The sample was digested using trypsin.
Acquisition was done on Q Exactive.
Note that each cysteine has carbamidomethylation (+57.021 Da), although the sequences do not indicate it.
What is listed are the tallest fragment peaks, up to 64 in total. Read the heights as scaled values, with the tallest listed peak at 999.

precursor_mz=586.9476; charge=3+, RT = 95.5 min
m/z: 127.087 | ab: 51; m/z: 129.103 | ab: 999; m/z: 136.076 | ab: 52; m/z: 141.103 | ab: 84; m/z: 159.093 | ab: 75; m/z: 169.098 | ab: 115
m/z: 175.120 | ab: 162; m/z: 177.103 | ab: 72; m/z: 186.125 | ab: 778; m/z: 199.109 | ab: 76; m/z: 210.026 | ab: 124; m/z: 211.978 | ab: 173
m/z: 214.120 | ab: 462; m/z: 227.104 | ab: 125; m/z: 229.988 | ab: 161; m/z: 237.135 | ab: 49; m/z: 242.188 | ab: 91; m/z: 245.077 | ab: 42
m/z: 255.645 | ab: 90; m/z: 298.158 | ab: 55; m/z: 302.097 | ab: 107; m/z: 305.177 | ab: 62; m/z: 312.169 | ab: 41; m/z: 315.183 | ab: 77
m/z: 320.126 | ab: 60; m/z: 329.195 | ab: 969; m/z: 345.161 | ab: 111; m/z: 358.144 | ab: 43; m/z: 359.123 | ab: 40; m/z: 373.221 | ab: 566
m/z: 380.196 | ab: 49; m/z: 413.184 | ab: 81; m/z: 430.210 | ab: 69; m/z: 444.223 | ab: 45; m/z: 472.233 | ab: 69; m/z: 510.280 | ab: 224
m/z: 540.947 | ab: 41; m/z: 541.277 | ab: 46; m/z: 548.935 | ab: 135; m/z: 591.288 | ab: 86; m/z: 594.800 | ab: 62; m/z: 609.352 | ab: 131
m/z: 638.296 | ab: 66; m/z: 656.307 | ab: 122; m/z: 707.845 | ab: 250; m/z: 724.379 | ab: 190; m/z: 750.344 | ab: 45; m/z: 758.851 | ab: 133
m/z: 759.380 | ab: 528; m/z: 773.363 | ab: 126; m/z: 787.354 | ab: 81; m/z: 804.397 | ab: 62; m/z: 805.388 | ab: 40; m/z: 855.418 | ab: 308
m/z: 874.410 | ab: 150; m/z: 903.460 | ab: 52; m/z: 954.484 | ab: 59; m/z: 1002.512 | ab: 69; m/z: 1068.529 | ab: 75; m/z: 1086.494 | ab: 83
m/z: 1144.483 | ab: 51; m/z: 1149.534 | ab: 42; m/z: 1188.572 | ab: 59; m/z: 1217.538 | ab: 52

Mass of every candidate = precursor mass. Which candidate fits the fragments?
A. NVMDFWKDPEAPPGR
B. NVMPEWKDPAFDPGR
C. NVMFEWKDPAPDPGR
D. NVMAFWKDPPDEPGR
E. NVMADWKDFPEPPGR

Option B, NVMPEWKDPAFDPGR.

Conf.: 0.99
Annotated peaks: 141.10 internal PA-CO; 159.09 immonium W; 169.10 internal PA; 175.12 y1; 186.13 a2; 199.11 internal PE-CO; 214.12 b2; 227.10 internal PE; 312.17 y3-NH3; 315.18 internal WK; 329.20 y3; 345.16 b3; 358.14 internal MPE; 380.20 y7^2; 413.18 internal PEW; 430.21 internal WKD; 444.22 y4; 472.23 y12^3; 541.28 internal PEWK; 548.94 y14^3; 591.29 y5; 594.80 y10^2; 656.31 internal PEWKD; 707.85 y12^2; 759.38 y7; 773.36 y13^2; 874.41 y8; 1002.51 y9
Looks chimeric with: LKGFDENVMDVHPTR, 3+, precursor 586.63. Ions: 242.19 b2; 373.22 y3; 510.28 y4; 609.35 y5; 724.38 y6; 804.40 b7; 855.42 y7; 903.46 b8; 954.48 y8; 1068.53 y9; 1149.53 b10